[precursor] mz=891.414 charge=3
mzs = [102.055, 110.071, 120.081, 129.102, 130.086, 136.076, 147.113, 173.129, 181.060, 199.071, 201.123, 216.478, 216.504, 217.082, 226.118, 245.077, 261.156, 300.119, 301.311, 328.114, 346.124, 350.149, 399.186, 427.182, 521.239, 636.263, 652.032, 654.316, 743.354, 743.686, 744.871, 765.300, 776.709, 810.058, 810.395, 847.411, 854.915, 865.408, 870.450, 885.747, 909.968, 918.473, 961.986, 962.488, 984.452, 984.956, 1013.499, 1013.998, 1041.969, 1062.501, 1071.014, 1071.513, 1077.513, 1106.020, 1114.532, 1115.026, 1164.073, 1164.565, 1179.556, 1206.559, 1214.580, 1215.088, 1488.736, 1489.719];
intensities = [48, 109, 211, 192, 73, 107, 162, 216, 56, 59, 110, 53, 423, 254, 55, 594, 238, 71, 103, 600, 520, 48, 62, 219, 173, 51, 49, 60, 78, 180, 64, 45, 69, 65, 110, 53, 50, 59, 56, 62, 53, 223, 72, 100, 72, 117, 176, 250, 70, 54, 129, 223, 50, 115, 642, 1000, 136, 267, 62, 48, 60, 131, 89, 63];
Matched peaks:
- y1 +K, 147.113
- y2 +N, 261.156
- y4 +ME, 521.239
- y5 +D, 636.263
- y6 +E, 765.300
- y13, 1488.736
- y13^2, 744.871
- y16^2 +PHI, 918.473
- y17^2 +S, 961.986
- y18^2 +C, 1013.499
- y19^2 +D, 1071.014
- y20^2 +S, 1114.532
- y21^2 +V, 1164.073
- y22^2 +T, 1214.580
- y22^3, 810.058
- b2 +DE, 245.077
- b3 +T, 346.124
- b22^2, 1206.559
- y1-H2O, 129.102
- y1-NH3, 130.086
- y16-NH3^2, 909.968
- y19-NH3^2, 1062.501
- y20-NH3^2, 1106.020
- b3-H2O, 328.114
- b4-H2O, 427.182
- a2, 217.082
- prec-NH3^3, 885.747
- TV-CO internal, 173.129
- TV internal, 201.123
- immonium E, 102.055
- immonium H, 110.071
- y22^3 isotope, 810.395
- y17^2 isotope, 962.488
- y18^2 isotope, 1013.998
- y19^2 isotope, 1071.513
- y20^2 isotope, 1115.026
- y21^2 isotope, 1164.565
- y22^2 isotope, 1215.088
Shortlist:
- DETVSDCSPHIANIGRLVEDMENK (prob. 0.99)
Modifications: none; Molecular formula: C109H178N32O42S2; Calculated monoisotopic mass: 2671.2218 Da; Bond coverage: 13 of 23; Protein: F-actin-capping protein subunit beta (Capzb, P47757); Protein's organism: Mus musculus; Order not shown by the fragments: D1-E2, P9-I11, A12-V18, M21-E22

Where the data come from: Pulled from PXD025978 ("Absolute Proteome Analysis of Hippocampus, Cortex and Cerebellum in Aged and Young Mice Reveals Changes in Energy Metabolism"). The material is from Mus musculus. Recorded for this sample: strain: C57BL/10J; extract: SDS lysate, MED FASP LysC and trypsin digest. Digestion of the proteins employed trypsin. Measured on Q Exactive HF (HCD).